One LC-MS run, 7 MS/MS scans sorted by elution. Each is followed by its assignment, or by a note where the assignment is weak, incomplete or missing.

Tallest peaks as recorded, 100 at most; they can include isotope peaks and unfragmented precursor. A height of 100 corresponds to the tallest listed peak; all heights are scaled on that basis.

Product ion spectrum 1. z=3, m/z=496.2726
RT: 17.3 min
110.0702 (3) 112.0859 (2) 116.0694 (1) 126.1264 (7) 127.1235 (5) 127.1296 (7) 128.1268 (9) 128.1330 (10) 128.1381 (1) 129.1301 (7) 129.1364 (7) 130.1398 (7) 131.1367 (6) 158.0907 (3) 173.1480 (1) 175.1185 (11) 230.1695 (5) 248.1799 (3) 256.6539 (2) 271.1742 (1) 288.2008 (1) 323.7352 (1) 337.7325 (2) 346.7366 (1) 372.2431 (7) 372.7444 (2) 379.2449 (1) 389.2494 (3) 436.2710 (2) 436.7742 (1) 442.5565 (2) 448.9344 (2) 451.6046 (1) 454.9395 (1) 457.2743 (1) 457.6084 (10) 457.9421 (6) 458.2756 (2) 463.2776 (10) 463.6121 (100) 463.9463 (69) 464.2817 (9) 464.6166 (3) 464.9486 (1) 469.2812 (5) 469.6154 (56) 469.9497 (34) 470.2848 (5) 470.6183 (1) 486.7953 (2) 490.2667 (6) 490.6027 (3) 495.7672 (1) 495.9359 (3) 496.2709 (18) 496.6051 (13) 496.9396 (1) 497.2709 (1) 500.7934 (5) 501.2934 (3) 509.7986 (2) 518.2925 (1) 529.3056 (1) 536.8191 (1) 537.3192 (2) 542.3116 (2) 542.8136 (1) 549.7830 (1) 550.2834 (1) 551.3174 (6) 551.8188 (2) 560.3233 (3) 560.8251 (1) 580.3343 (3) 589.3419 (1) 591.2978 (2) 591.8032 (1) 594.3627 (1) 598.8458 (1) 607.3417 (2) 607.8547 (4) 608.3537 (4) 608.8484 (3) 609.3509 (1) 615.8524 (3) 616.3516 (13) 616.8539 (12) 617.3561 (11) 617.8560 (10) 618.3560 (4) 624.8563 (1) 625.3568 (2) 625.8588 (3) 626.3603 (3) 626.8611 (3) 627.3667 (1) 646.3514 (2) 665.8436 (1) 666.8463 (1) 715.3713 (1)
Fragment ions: y1 +R = 175.12; y2 +L = 288.20; y3 +T = 389.25; y4 +E = 518.29; y5 +Q = 646.35; b2(2+) +(tmt)-SK(tmt) = 337.73; b5(2+) +S(ph)QE = 549.78; y1-NH3 = 158.09; y2-NH3 = 271.17; y6-H3PO4 = 715.37; y7-H3PO4(2+) = 536.82; b3-H3PO4(2+) = 372.24; b4-H3PO4(2+) = 436.27; b5-H3PO4(2+) = 500.79; b6-H3PO4(2+) = 551.32; b6-H2O(2+) = 591.30; b7-H3PO4(2+) = 607.85; precursor-H3PO4(3+) = 463.61; precursor-H2O(3+) = 490.27; precursor(3+) = 496.27; imm R-NH3 = 112.09; tag ion = 230.17; tag reporter = 126.13; tag reporter = 127.12; tag reporter = 127.13; tag reporter = 128.13; tag reporter = 128.13; tag reporter = 128.14; tag reporter = 129.13; tag reporter = 129.14; tag reporter = 130.14; tag reporter = 131.14; b3-H3PO4(2+) iso1 = 372.74; b4-H3PO4(2+) iso1 = 436.77; precursor-H3PO4(3+) iso1 = 463.95; precursor-H3PO4(3+) iso2 = 464.28; precursor-H3PO4(3+) iso3 = 464.62; precursor-H2O(3+) iso1 = 490.60; precursor(3+) iso1 = 496.61; precursor(3+) iso2 = 496.94; precursor(3+) iso3 = 497.27; b5-H3PO4(2+) iso1 = 501.29; y7-H3PO4(2+) iso1 = 537.32; b5(2+) iso1 = 550.28; b6-H3PO4(2+) iso1 = 551.82; b6-H2O(2+) iso1 = 591.80; b7-H3PO4(2+) iso1 = 608.35
Shortlist:
1. (tmt)-SK(tmt)S(ph)QETLR (0.98)

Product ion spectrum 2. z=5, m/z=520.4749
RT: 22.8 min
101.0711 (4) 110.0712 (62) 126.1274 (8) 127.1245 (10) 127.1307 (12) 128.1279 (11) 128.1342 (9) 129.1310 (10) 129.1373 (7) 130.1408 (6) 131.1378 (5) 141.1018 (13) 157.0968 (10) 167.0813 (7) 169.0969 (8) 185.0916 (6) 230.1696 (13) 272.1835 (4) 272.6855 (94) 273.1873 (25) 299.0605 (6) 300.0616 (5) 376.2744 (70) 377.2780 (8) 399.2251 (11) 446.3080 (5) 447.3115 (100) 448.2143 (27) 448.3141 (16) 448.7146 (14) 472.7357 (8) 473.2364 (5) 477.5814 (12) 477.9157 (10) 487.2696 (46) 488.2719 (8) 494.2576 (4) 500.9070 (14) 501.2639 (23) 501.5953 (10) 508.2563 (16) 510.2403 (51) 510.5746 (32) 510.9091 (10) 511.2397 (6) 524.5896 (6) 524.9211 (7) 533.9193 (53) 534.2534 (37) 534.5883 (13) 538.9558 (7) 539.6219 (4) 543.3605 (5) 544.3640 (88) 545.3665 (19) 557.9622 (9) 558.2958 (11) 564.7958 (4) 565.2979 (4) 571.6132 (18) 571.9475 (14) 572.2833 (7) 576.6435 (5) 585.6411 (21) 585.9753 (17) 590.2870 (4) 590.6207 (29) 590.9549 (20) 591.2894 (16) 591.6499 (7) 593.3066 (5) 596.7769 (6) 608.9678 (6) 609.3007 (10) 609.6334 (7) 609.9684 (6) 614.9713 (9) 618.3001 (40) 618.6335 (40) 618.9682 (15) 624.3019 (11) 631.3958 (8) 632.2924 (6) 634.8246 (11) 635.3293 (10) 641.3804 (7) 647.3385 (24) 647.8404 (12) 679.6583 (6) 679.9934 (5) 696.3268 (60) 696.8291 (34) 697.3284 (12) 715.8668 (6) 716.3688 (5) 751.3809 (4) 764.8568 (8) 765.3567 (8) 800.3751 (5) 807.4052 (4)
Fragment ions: y1 +K(tmt) = 376.27; y2 +A = 447.31; y3 +P = 544.36; y3(2+) = 272.69; y4 +S = 631.40; b6(2+) = 448.21; b9(2+) +PAE = 596.78; b10(2+) +A = 632.29; b11(2+) +Q = 696.33; b12(2+) +H = 764.86; b12(3+) = 510.24; b13(2+) +A = 800.38; b13(3+) = 533.92; b14(3+) +L = 571.61; b15(3+) +G = 590.62; b16(3+) +T = 624.30; b3-H3PO4 = 487.27; b6-H3PO4(2+) = 399.23; b11-H3PO4(2+) = 647.34; b12-H3PO4(2+) = 715.87; b13-H3PO4(2+) = 751.38; internal-PA-CO = 141.10; internal-PS-CO = 157.10; internal-PS-H2O = 167.08; internal-PA = 169.10; internal-PS = 185.09; imm Q = 101.07; imm H = 110.07; tag ion = 230.17; tag reporter = 126.13; tag reporter = 127.12; tag reporter = 127.13; tag reporter = 128.13; tag reporter = 128.13; tag reporter = 129.13; tag reporter = 129.14; tag reporter = 130.14; tag reporter = 131.14; y3(2+) iso1 = 273.19; y1 iso1 = 377.28; y2 iso1 = 448.31; b6(2+) iso1 = 448.71; b3-H3PO4 iso1 = 488.27; b12(3+) iso1 = 510.57; b12(3+) iso2 = 510.91; b12(3+) iso3 = 511.24; b13(3+) iso1 = 534.25; b13(3+) iso2 = 534.59; y3 iso1 = 545.37; b14(3+) iso1 = 571.95; b14(3+) iso2 = 572.28; b15(3+) iso1 = 590.95; b15(3+) iso2 = 591.29; b11-H3PO4(2+) iso1 = 647.84; b11(2+) iso1 = 696.83; b11(2+) iso2 = 697.33; b12-H3PO4(2+) iso1 = 716.37; b12(2+) iso1 = 765.36
Shortlist:
1. (tmt)-TSS(ph)PGRPAEAQHALGTPSPAK(tmt) (0.60)
2. (tmt)-TS(ph)SPGRPAEAQHALGTPSPAK(tmt) (0.30)
3. (tmt)-T(ph)SSPGRPAEAQHALGTPSPAK(tmt) (0.10)

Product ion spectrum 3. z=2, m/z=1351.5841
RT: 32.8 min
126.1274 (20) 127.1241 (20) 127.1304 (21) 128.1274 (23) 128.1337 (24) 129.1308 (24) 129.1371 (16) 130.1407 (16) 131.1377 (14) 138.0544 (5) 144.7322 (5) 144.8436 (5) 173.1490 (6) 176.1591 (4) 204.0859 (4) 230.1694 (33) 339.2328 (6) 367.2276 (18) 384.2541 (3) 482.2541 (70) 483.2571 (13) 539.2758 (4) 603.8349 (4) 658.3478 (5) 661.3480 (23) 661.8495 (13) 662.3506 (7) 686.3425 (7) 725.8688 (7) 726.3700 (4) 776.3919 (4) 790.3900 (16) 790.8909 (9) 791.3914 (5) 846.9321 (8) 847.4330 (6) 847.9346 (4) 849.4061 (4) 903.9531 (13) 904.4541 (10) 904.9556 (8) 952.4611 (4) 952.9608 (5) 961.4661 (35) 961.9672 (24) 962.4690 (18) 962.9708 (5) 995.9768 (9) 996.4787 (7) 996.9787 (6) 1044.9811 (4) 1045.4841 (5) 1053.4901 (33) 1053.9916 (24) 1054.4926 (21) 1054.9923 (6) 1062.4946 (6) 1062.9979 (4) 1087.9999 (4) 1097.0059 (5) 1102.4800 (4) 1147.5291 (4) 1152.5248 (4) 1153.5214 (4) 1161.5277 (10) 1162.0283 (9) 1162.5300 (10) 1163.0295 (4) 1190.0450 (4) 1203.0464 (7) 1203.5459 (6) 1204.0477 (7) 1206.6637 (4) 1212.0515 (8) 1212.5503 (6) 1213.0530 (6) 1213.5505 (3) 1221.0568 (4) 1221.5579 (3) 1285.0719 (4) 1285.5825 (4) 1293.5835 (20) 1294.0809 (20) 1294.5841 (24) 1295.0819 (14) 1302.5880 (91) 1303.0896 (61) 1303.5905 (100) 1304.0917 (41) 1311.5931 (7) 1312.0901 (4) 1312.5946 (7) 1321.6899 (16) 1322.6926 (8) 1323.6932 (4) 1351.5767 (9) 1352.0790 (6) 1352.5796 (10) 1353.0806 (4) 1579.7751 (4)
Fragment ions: b1 +(tmt)-H = 367.23; b2 +D = 482.25; b3 +G = 539.28; b4 +F = 686.34; b5 +Y = 849.41; b6 +K(tmt) = 1206.66; b7 +D = 1321.69; b9 +EE = 1579.78; b9(2+) = 790.39; b10(2+) +L = 846.93; b11(2+) +N = 903.95; b12(2+) +D = 961.47; b14(2+) +S(ph)D = 1102.48; b12-H2O(2+) = 952.46; b13-H3PO4(2+) = 995.98; b14-H3PO4(2+) = 1053.49; b15-H3PO4(2+) = 1097.01; b16-H3PO4(2+) = 1161.53; b17-H3PO4(2+) = 1212.05; a1 = 339.23; a4 = 658.35; precursor-H3PO4(2+) = 1302.59; precursor(2+) = 1351.58; tag ion = 230.17; tag reporter = 126.13; tag reporter = 127.12; tag reporter = 127.13; tag reporter = 128.13; tag reporter = 128.13; tag reporter = 129.13; tag reporter = 129.14; tag reporter = 130.14; tag reporter = 131.14; b2 iso1 = 483.26; b9(2+) iso1 = 790.89; b9(2+) iso2 = 791.39; b10(2+) iso1 = 847.43; b10(2+) iso2 = 847.93; b11(2+) iso1 = 904.45; b11(2+) iso2 = 904.96; b12-H2O(2+) iso1 = 952.96; b12(2+) iso1 = 961.97; b12(2+) iso2 = 962.47; b12(2+) iso3 = 962.97; b13-H3PO4(2+) iso1 = 996.48; b13-H3PO4(2+) iso2 = 996.98; b14-H3PO4(2+) iso1 = 1053.99; b14-H3PO4(2+) iso2 = 1054.49; b14-H3PO4(2+) iso3 = 1054.99; b16-H3PO4(2+) iso1 = 1162.03; b16-H3PO4(2+) iso2 = 1162.53; b16-H3PO4(2+) iso3 = 1163.03; b17-H3PO4(2+) iso1 = 1212.55; b17-H3PO4(2+) iso2 = 1213.05; b17-H3PO4(2+) iso3 = 1213.55; precursor-H3PO4(2+) iso1 = 1303.09; precursor-H3PO4(2+) iso2 = 1303.59; precursor-H3PO4(2+) iso3 = 1304.09; b7 iso1 = 1322.69; b7 iso2 = 1323.69; precursor(2+) iso1 = 1352.08; precursor(2+) iso2 = 1352.58; precursor(2+) iso3 = 1353.08
Shortlist:
1. (tmt)-HDGFYK(tmt)DEELNDS(ph)DSETY (0.95)

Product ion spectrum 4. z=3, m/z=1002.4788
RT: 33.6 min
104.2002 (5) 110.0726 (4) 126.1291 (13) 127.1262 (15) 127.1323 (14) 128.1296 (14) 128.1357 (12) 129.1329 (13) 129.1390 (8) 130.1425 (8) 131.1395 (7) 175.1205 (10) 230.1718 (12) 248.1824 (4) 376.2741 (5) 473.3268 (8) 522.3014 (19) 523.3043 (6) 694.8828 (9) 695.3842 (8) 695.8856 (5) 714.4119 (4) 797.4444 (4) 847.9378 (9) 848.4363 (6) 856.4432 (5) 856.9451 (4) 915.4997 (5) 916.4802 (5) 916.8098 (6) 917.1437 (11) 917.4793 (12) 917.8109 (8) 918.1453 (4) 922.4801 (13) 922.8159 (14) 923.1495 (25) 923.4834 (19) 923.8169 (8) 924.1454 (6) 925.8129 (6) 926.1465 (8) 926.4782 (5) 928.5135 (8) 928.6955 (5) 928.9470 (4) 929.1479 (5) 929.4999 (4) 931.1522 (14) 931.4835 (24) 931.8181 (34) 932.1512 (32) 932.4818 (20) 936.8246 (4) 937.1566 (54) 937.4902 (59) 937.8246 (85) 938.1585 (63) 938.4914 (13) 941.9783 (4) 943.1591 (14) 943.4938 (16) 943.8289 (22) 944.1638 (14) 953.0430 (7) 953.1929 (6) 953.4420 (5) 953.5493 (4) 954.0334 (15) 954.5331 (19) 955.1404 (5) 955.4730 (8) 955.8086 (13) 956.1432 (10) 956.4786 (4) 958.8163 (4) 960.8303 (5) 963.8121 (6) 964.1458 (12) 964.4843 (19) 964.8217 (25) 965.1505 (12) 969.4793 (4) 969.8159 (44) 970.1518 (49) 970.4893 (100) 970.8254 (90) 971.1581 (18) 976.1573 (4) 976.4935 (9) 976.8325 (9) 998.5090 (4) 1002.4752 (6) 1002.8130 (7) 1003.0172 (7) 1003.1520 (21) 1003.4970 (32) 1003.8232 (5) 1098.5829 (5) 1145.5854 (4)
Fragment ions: y1 +R = 175.12; y4 +FIS = 522.30; y12(2+) = 694.88; b5 = 797.44; y16-H3PO4(2+) = 915.50; precursor-H3PO4(3+) = 969.82; precursor(3+) = 1002.48; tag ion = 230.17; tag reporter = 126.13; tag reporter = 127.13; tag reporter = 127.13; tag reporter = 128.13; tag reporter = 128.14; tag reporter = 129.13; tag reporter = 129.14; tag reporter = 130.14; tag reporter = 131.14; y4 iso1 = 523.30; y12(2+) iso1 = 695.38; y12(2+) iso2 = 695.89; precursor-H3PO4(3+) iso1 = 970.15; precursor-H3PO4(3+) iso2 = 970.49; precursor-H3PO4(3+) iso3 = 970.83; precursor(3+) iso1 = 1002.81; precursor(3+) iso2 = 1003.15
Shortlist:
1. (tmt)-ANRPEGGS(ph)TS(ph)RDRQPVTVADFISR (0.50)
2. (tmt)-ANRPEGGS(ph)T(ph)SRDRQPVTVADFISR (0.20)
3. (tmt)-ANRPEGGST(ph)S(ph)RDRQPVTVADFISR (0.15)

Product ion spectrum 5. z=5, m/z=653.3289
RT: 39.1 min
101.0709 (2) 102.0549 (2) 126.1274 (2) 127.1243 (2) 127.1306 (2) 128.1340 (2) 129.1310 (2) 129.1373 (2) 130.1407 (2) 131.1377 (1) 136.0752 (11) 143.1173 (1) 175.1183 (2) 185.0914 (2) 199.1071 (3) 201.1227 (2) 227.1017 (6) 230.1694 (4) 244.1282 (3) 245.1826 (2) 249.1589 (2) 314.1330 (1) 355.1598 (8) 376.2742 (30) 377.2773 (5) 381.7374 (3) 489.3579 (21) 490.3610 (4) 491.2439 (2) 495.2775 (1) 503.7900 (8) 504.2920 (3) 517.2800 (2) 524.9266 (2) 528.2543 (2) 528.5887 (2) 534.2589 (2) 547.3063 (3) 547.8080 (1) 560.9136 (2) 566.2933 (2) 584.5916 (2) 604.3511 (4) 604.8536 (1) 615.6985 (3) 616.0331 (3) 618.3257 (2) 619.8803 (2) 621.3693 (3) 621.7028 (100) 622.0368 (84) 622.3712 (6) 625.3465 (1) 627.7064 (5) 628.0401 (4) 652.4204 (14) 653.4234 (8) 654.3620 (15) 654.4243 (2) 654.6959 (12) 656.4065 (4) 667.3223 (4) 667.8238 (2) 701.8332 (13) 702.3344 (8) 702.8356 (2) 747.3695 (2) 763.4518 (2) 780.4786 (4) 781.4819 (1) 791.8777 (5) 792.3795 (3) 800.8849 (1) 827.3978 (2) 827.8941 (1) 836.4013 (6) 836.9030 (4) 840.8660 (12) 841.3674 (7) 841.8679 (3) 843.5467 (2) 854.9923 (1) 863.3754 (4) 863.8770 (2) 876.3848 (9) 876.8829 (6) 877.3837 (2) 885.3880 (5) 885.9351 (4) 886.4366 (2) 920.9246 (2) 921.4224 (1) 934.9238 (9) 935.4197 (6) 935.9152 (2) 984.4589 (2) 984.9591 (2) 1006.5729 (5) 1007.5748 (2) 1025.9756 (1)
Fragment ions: y1 +K(tmt) = 376.27; y2 +I = 489.36; y2(2+) = 245.18; y4 +QY = 780.48; y6 +PE = 1006.57; y6(2+) = 503.79; y7(2+) +S = 547.31; b3 +(tmt)-GTE = 517.28; b4 +T = 618.33; b5 +E = 747.37; b8(2+) +EVR = 566.29; b10(2+) +SD = 667.32; b14(2+) = 885.39; b15(2+) +V = 934.92; b16(2+) +V = 984.46; y4-NH3 = 763.45; y6-NH3(2+) = 495.28; b11-H3PO4(2+) = 701.83; b13-H3PO4(2+) = 800.88; b13-H2O(2+) = 840.87; b14-H3PO4(2+) = 836.40; b14-H2O(2+) = 876.38; b15-H3PO4(2+) = 885.94; b17-H2O(2+) = 1025.98; internal-SP = 185.09; internal-PT = 199.11; internal-VT = 201.12; internal-PE = 227.10; internal-SPE = 314.13; internal-PEQ = 355.16; imm Q = 101.07; imm E = 102.05; imm Y = 136.08; tag ion = 230.17; tag reporter = 126.13; tag reporter = 127.12; tag reporter = 127.13; tag reporter = 128.13; tag reporter = 129.13; tag reporter = 129.14; tag reporter = 130.14; tag reporter = 131.14; y1 iso1 = 377.28; y2 iso1 = 490.36; y6(2+) iso1 = 504.29; y7(2+) iso1 = 547.81; b10(2+) iso1 = 667.82; b11-H3PO4(2+) iso1 = 702.33; b11-H3PO4(2+) iso2 = 702.84; y4 iso1 = 781.48; b14-H3PO4(2+) iso1 = 836.90; b13-H2O(2+) iso1 = 841.37; b13-H2O(2+) iso2 = 841.87; b14-H2O(2+) iso1 = 876.88; b14-H2O(2+) iso2 = 877.38; b15-H3PO4(2+) iso1 = 886.44; b15(2+) iso1 = 935.42; b15(2+) iso2 = 935.92; b16(2+) iso1 = 984.96; y6 iso1 = 1007.57
Shortlist:
1. (tmt)-GTETEEVRSDS(ph)PTAVVTTSPEQYIK(tmt) (0.95)

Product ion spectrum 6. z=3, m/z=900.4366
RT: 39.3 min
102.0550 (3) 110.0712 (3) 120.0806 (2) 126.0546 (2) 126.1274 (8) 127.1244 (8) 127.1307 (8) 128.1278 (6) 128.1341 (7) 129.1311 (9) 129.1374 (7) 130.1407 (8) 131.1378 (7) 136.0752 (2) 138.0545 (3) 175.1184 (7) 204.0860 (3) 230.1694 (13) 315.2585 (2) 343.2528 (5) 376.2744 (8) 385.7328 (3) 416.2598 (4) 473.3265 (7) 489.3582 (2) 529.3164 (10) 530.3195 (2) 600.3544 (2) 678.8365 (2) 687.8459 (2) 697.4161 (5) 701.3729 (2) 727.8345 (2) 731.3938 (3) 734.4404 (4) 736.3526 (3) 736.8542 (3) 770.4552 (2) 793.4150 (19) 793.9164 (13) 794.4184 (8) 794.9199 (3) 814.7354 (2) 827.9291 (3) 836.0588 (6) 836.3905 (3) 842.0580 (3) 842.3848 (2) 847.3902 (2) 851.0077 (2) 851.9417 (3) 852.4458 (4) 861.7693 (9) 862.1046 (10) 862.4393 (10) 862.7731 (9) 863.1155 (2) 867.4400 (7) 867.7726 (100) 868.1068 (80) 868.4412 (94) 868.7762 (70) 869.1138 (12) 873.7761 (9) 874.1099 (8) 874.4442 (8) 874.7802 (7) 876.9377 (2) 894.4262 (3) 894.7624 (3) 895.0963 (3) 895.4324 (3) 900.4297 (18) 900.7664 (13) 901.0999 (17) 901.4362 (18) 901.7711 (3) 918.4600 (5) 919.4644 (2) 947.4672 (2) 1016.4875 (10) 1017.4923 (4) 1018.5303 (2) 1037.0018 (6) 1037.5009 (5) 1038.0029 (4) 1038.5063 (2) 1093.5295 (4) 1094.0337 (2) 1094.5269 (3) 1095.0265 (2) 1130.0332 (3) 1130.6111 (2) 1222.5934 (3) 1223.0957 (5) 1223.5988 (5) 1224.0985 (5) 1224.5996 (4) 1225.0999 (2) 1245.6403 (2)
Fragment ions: y1 +R = 175.12; y3 +LQ = 416.26; y9 = 918.46; y11 +IV = 1130.61; y12 +D = 1245.64; y13(2+) +R = 701.37; y15(2+) +PS = 793.42; b1 +(tmt)-L = 343.25; b3 +AD = 529.32; b4 +A = 600.35; b5 +M = 731.39; b7 +SE = 947.47; b11(2+) = 727.83; y16-H3PO4(2+) = 827.93; y20-H3PO4(2+) = 1037.00; y22-H3PO4(2+) = 1130.03; b8-H3PO4 = 1016.49; b11-H3PO4(2+) = 678.84; b12-H3PO4(2+) = 736.35; b20-H3PO4(2+) = 1093.53; a1 = 315.26; precursor-H3PO4(3+) = 867.77; precursor-H2O(3+) = 894.43; precursor(3+) = 900.43; imm E = 102.06; tag ion = 230.17; tag reporter = 126.13; tag reporter = 127.12; tag reporter = 127.13; tag reporter = 128.13; tag reporter = 128.13; tag reporter = 129.13; tag reporter = 129.14; tag reporter = 130.14; tag reporter = 131.14; b3 iso1 = 530.32; b12-H3PO4(2+) iso1 = 736.85; y15(2+) iso1 = 793.92; y15(2+) iso2 = 794.42; y15(2+) iso3 = 794.92; precursor-H3PO4(3+) iso1 = 868.11; precursor-H3PO4(3+) iso2 = 868.44; precursor-H3PO4(3+) iso3 = 868.78; precursor-H2O(3+) iso1 = 894.76; precursor-H2O(3+) iso2 = 895.10; precursor-H2O(3+) iso3 = 895.43; precursor(3+) iso1 = 900.77; precursor(3+) iso2 = 901.10; precursor(3+) iso3 = 901.44; y9 iso1 = 919.46; b8-H3PO4 iso1 = 1017.49; y20-H3PO4(2+) iso1 = 1037.50; y20-H3PO4(2+) iso2 = 1038.00; y20-H3PO4(2+) iso3 = 1038.51; b20-H3PO4(2+) iso1 = 1094.03; b20-H3PO4(2+) iso2 = 1094.53; b20-H3PO4(2+) iso3 = 1095.03
Shortlist:
1. (tmt)-LADAMSES(ph)PSRDIVGSGTAELQR (0.98)

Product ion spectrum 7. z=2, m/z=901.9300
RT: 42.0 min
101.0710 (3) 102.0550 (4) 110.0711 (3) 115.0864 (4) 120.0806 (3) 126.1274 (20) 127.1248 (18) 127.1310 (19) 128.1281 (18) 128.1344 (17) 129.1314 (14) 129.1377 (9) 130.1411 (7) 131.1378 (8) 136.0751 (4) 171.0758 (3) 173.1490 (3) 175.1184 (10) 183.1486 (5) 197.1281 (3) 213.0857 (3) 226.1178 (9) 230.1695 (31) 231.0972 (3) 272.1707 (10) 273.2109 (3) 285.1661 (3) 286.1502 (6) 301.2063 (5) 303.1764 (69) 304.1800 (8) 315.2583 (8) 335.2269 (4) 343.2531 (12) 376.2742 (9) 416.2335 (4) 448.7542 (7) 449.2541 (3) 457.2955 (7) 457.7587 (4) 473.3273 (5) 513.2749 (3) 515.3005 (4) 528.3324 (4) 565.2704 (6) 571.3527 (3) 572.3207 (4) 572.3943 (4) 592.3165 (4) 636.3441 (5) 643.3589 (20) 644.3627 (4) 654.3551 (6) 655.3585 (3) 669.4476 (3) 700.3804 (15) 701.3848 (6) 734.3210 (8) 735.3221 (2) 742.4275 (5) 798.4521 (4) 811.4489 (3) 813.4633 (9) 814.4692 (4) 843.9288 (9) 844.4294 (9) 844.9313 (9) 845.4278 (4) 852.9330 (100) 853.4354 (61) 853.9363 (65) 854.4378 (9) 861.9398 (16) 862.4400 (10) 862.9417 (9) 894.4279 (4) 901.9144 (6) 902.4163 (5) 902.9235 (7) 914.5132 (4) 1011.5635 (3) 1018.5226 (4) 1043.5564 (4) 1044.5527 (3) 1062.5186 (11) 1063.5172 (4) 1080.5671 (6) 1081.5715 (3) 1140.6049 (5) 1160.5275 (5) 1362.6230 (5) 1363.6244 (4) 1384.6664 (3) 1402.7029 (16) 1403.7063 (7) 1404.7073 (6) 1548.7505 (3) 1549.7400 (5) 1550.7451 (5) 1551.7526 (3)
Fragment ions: y1 +R = 175.12; y2 +Q = 303.18; y4 +FD = 565.27; y7 +SLE = 894.43; b1 +(tmt)-I = 343.25; b2 +N = 457.30; b3 +A = 528.33; b4 +D = 643.36; b5 +V = 742.43; y2-H2O = 285.17; y2-NH3 = 286.15; y9-H3PO4 = 1062.52; y12-H3PO4 = 1362.62; b6-H3PO4 = 811.45; b8-H3PO4 = 1011.56; b9-H3PO4 = 1140.60; b11-H3PO4 = 1402.70; a1 = 315.26; precursor-H3PO4(2+) = 852.93; imm Q = 101.07; imm E = 102.06; imm F = 120.08; tag ion = 230.17; tag reporter = 126.13; tag reporter = 127.12; tag reporter = 127.13; tag reporter = 128.13; tag reporter = 128.13; tag reporter = 129.13; tag reporter = 129.14; tag reporter = 130.14; tag reporter = 131.14; y2 iso1 = 304.18; b4 iso1 = 644.36; precursor-H3PO4(2+) iso1 = 853.44; precursor-H3PO4(2+) iso2 = 853.94; precursor-H3PO4(2+) iso3 = 854.44; y9-H3PO4 iso1 = 1063.52; y12-H3PO4 iso1 = 1363.62; b11-H3PO4 iso1 = 1403.71; b11-H3PO4 iso2 = 1404.71
Shortlist:
1. (tmt)-INADVS(ph)SLEFDQR (0.95)

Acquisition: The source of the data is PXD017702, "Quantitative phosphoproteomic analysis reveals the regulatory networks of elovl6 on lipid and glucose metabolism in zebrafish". The analysed material came from Danio rerio. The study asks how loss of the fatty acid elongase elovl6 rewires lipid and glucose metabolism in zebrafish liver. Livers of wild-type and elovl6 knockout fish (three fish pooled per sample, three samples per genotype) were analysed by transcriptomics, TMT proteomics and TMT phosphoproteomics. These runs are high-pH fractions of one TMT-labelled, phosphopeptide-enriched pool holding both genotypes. Conditions of this sample: material: liver; extract: IMAC phosphopeptide enrichment; tmt mix: wild type and elovl6 knockout livers. The sample was digested using trypsin. Instrument and fragmentation method: Q Exactive Plus, HCD.